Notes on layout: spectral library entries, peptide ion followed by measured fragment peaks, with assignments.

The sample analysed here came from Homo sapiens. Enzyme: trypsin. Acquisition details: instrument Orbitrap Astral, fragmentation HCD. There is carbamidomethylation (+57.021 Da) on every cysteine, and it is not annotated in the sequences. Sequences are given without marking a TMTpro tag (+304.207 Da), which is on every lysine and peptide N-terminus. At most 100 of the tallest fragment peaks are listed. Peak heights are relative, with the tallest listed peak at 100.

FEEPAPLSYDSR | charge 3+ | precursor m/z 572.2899
116.070 17
120.079 7 imm. F
136.078 6 imm. Y
141.102 20 internal PA-CO
142.068 7
153.103 8
158.092 6 y1-NH3
159.076 6
169.096 8 internal PA
175.118 9 y1
183.148 87 internal PL-CO
197.129 8
201.115 7
211.143 27 internal PL
212.106 6
222.127 10
226.117 16
230.172 7
233.128 6
245.186 6
257.141 6
262.150 95 y2
268.127 6
271.099 9
274.175 14
277.217 6
283.138 6
298.177 15 internal PLS
301.769 12
303.198 8
305.216 24 whole tag
308.596 7
318.568 6
322.189 6
323.225 13
342.139 5
360.150 11 y3-NH3
392.190 8
406.732 6
418.297 6
419.209 27 y7++
420.258 8
425.181 6
426.097 6
436.205 6
451.282 6
452.289 56 b1
464.785 12
471.233 6
489.242 6
494.117 33
495.191 6
514.227 7
515.300 11
533.805 7
540.237 13 y4
547.227 8
552.364 8
553.337 7 a2
575.280 7
580.326 9
581.327 50 b2
619.339 9
627.274 76 y5
675.342 8
682.384 26 a3
704.041 9
706.385 16
706.899 19
710.368 100 b3
738.448 6
740.353 61 y6
746.360 14
748.728 40
757.939 14
765.421 7
774.423 11
777.390 6
778.974 15
801.384 7
807.425 7 b4
820.379 7 y7-NH3
832.977 12
837.408 90 y7
843.427 7
860.440 7 b5-H2O
864.474 8
867.397 8
878.458 81 b5
889.413 7
892.523 10
908.446 7 y8
914.498 8
966.418 6
986.605 14
1005.500 24 y9
1277.706 6
1284.602 13
1373.839 6
1629.773 5
Match probability: 99%